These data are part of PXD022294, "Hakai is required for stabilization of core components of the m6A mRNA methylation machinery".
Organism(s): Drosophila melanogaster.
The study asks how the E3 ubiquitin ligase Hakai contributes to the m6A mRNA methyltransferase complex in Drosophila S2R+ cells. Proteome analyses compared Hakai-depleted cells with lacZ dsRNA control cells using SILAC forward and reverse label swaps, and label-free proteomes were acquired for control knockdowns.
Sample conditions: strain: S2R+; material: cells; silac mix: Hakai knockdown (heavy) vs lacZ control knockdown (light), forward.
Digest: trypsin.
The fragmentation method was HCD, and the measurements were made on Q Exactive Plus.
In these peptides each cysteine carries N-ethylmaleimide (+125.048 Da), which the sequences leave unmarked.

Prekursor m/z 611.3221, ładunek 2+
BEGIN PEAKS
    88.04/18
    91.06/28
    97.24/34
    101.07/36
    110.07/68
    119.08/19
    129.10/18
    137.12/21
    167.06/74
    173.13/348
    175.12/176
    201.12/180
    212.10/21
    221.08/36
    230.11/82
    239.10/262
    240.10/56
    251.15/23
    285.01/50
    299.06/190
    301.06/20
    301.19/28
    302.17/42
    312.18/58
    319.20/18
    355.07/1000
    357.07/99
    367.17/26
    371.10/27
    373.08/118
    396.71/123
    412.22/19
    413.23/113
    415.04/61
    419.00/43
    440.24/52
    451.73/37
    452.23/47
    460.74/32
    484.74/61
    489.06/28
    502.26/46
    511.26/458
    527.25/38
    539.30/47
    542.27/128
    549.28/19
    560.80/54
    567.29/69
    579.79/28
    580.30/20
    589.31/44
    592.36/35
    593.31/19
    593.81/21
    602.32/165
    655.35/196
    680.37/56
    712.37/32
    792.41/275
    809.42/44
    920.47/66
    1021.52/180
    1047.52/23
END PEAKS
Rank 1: TVTQHLETHR, probability 99%
PTMs: none; Chemical formula: C51H84N18O17; Mass error: +2.8 ppm; Explained intensity: 56%; Protein's organism: Drosophila melanogaster; Residues the ladder does not order: none
Ion assignments:
  101.07 Imm-Q
  110.07 Imm-H
  173.13 a2
  175.12 y1
  201.12 b2
  212.10 internal-TQ-H2O
  230.11 internal-TQ
  251.15 internal-HL
  302.17 b3
  312.18 y2
  367.17 internal-TQH
  396.71 y6++
  412.22 b4-H2O
  413.23 y3
  451.73 y7-H2O++
  452.23 y7-NH3++
  460.74 y7++
  502.26 y8-H2O++
  511.26 y8++
  539.30 a5
  542.27 y4
  549.28 b5-H2O
  560.80 y9++
  567.29 b5
  602.32 precursor-H2O++
  655.35 y5
  680.37 b6
  792.41 y6
  809.42 b7
  920.47 y7
  1021.52 y8
  1047.52 b9